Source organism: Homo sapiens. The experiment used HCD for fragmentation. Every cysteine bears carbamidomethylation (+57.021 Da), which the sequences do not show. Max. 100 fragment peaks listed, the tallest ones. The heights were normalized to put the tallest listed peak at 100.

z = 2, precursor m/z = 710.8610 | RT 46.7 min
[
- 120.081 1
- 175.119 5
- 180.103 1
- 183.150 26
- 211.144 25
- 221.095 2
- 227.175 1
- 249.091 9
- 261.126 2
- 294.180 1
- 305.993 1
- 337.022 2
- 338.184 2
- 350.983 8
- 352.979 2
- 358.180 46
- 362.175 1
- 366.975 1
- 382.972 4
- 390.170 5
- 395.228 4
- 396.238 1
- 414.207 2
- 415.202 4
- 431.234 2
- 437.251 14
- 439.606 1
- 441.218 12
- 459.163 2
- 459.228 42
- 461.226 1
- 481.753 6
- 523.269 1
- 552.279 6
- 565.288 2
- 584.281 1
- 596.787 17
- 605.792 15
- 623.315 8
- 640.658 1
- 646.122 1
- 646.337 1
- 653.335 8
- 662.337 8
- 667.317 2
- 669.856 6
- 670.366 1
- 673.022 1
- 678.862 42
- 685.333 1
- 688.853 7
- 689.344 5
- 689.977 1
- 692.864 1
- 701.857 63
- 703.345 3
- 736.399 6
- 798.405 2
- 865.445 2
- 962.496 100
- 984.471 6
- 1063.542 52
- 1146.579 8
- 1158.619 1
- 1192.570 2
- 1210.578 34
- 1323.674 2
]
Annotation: 175.12 y1 | 183.15 a2 | 211.14 b2 | 221.10 int M[+15.9949]T-28 | 249.09 int M[+15.9949]T | 261.13 int LM[+15.9949] | 294.18 b3-64 | 338.18 y2 | 358.18 b3 | 362.18 int LM[+15.9949]T | 395.23 b4-64 | 431.23 a4 | 437.25 y3 | 441.22 b4-18 | 459.23 b4 | 481.75 y8^2+ | 523.27 y9-18^2+ | 552.28 y4 | 596.79 y10-18^2+ | 605.79 y10^2+ | 623.32 y5 | 653.34 y11-18^2+ | 662.34 y11^2+ | 667.32 b6-18 | 678.86 prec-64^2+ | 701.86 prec-18^2+ | 736.40 y6 | 798.41 b7 | 865.45 y7 | 962.50 y8 | 984.47 b9 | 1063.54 y9 | 1146.58 y10-64 | 1192.57 y10-18 | 1210.58 y10 | 1323.67 y11
Top candidate: PLM[+15.9949]TPELADVYR (prob. 99%)
Modified residues: oxidation on M3 | Monoisotopic mass: 1419.7068 Da | Mass error: +0.5 ppm | Share of listed intensity explained: 89% | Bonds covered: 11 of 11 | From protein: Ameloblastin (AMBN, Q9NP70) | Location: 385-396 | Protein's organism: Homo sapiens | Precursor neutral mass: 1419.707 Da | Residues the ladder does not order: none